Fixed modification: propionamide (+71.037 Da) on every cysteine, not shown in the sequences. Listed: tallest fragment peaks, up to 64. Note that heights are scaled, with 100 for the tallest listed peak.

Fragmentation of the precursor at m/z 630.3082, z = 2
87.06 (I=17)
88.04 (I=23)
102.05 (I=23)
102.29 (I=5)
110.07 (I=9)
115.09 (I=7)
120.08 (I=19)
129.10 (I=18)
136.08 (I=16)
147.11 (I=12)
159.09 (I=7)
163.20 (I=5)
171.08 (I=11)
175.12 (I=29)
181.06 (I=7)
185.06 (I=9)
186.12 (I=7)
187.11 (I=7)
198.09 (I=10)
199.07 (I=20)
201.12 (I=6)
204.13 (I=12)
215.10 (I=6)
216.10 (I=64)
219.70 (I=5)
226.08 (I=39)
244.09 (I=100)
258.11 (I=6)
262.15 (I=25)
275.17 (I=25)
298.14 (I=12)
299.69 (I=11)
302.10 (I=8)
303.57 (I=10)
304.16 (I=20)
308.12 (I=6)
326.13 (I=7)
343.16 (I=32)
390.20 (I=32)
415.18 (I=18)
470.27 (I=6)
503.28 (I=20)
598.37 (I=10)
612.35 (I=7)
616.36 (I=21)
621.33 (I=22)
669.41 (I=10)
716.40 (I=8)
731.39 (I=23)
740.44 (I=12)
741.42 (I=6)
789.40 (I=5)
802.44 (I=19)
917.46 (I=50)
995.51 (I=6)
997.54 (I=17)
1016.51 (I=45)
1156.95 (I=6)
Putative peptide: NEVDADLIN[+0.9840]AGK
Probability: 99%
Modifications: deamidation on N9
Monoisotopic mass: 1258.6041 Da
Precursor error: -1.8 ppm
Neutral mass: 1258.602 Da
Marked peaks:
| m/z | ion |
|---|---|
| 244.09 | b_2 |
| 216.10 | a_2 |
| 917.46 | y_9 |
| 1016.51 | y_10 |
| 226.08 | b_2-H2O |
| 390.20 | y_4 |
| 343.16 | b_3 |
| 275.17 | y_3 |
| 88.04 | imm D |
| 731.39 | y_7 |
| 102.05 | imm E |
| 616.36 | y_6 |
| 503.28 | y_5 |
| 802.44 | y_8 |
| 129.10 | y_1-H2O |
| 415.18 | internal-EVDA |
| 87.06 | a_1 |
| 147.11 | y_1 |
| 204.13 | y_2 |
| 302.10 | internal-DAD |
| 326.13 | b_3-NH3 |
| 187.11 | y_2-NH3 |
| 186.12 | y_2-H2O |
| 215.10 | internal-VD |

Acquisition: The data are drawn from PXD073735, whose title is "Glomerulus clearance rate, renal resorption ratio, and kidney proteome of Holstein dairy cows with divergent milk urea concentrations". Sample from Bos taurus. Experimental condition: strain: German Holstein; material: kidney cortex and medulla; medium: total mixed ration, 15% crude protein. Peptides were generated by digestion with trypsin. Run on Q Exactive HF.